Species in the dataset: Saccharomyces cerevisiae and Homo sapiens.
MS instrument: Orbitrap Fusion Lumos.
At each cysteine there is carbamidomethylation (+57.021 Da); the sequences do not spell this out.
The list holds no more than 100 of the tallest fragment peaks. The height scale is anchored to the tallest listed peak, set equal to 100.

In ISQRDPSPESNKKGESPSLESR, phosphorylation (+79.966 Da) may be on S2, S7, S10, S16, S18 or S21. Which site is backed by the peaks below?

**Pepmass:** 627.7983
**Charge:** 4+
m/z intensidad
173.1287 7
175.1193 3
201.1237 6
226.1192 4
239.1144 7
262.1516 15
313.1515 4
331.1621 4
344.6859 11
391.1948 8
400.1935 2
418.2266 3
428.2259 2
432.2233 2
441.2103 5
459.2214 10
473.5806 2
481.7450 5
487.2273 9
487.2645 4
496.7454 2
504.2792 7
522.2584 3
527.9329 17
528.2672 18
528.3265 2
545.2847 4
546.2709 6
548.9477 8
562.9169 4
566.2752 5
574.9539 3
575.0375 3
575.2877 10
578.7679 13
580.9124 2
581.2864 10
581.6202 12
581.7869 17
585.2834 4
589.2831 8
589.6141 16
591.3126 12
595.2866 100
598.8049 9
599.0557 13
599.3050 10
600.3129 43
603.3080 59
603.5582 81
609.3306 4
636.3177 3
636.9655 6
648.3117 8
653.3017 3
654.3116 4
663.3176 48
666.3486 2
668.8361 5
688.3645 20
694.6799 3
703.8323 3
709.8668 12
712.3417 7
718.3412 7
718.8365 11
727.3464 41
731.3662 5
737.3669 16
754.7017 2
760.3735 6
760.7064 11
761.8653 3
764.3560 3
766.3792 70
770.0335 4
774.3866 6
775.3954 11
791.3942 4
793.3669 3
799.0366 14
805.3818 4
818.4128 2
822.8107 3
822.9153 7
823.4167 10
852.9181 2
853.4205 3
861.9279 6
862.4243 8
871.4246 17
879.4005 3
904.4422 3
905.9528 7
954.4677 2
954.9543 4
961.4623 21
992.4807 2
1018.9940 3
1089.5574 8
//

Site: S7. Peptide: ISQRDPS(ph)PESNKKGESPSLESR. Take y15+++ at 548.9477, y13++ at 709.8668 and y15++ at 822.9153: this evidence fits S7 and not S10. Checked against b2 at 201.1237, y17+++ at 636.9655 and y19+++ at 727.3464: S7 fits, no fit for S2. ion(s): y13++ at 709.8668, y7 at 775.3954 and y9 at 961.4623 | fits: S7 | does not fit: S16.

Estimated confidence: 99%
Interpreted peaks:
173.13,a2
175.12,y1
201.12,b2
262.15,y2
344.69,y6++
391.19,y3
400.19,int. QRD
432.22,b8-H3PO4++
459.22,int. ESNK
473.58,y13+++
487.23,int. SQRD
496.75,b9-H3PO4++
504.28,y4
545.28,y10++
548.95,y15+++
591.31,y5
600.31,b5
603.31,p-H3PO4++++
603.56,p-H3PO4++++ isotope
609.33,y11++
636.97,y17+++
666.35,y12++
688.36,y6
709.87,y13++
727.35,y19+++
766.38,b7-H3PO4
770.03,y20+++
775.40,y7
799.04,y21+++
818.41,b15-H3PO4++
822.92,y15++
823.42,y15++ isotope
861.93,b16-H3PO4++
862.42,b16-H3PO4++ isotope
904.44,y8
905.95,y17-H3PO4++
961.46,y9
992.48,b9-H3PO4
1089.56,y10